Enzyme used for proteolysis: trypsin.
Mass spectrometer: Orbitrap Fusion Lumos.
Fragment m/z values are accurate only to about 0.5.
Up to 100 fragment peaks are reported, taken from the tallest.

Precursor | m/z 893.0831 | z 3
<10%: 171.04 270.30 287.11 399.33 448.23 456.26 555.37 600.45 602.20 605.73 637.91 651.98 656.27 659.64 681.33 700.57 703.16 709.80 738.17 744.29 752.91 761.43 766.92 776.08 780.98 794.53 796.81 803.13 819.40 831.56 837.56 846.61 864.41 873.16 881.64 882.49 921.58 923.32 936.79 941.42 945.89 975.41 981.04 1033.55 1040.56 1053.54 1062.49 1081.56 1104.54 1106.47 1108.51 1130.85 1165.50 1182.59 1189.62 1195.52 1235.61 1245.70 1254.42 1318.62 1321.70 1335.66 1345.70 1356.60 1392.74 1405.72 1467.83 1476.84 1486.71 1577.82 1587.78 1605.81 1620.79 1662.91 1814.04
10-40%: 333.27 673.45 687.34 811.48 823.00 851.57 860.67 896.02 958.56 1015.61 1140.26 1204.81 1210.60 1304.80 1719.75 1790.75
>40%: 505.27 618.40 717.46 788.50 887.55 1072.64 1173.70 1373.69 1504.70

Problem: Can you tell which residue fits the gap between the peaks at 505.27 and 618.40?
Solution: Gap of 113.13 observed, consistent with residue mass 113.08 for leucine or isoleucine (L/I).

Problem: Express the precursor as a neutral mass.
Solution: Neutral mass = 3 × (m/z − 1.00728) = 2676.227 Da.

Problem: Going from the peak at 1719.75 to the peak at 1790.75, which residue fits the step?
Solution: Observed 71.00, residue mass 71.04, matched to alanine (A).

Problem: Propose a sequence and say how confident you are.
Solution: AVVEGVGDHGC(cam)EYMTGGAVAVLGDTGR - 99%

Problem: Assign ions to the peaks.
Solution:
333.27,y3
448.23,y4
505.27,y5
618.40,y6
717.46,y7
788.50,y8
887.55,y9
958.56,y10
1015.61,y11
1072.64,y12
1173.70,y13
1304.80,y14
1467.83,y15
1814.04,y18
1033.55,y20++
1140.26,y23++
1204.81,y24++
171.04,b2
270.30,b3
399.33,b4
456.26,b5
555.37,b6
864.41,b9
921.58,b10
1081.56,b11
1210.60,b12
1373.69,b13
687.34,b13++
1504.70,b14
752.91,b14++
1605.81,b15
1719.75,b17
860.67,b17++
1790.75,b18
896.02,b18++
981.04,b20++
600.45,y6-H2O
1486.71,b14-H2O
823.00,b16-H2O++
851.57,b17-H2O++
1182.59,a12
803.13,b15++ or y24+++

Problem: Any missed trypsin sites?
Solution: No, none.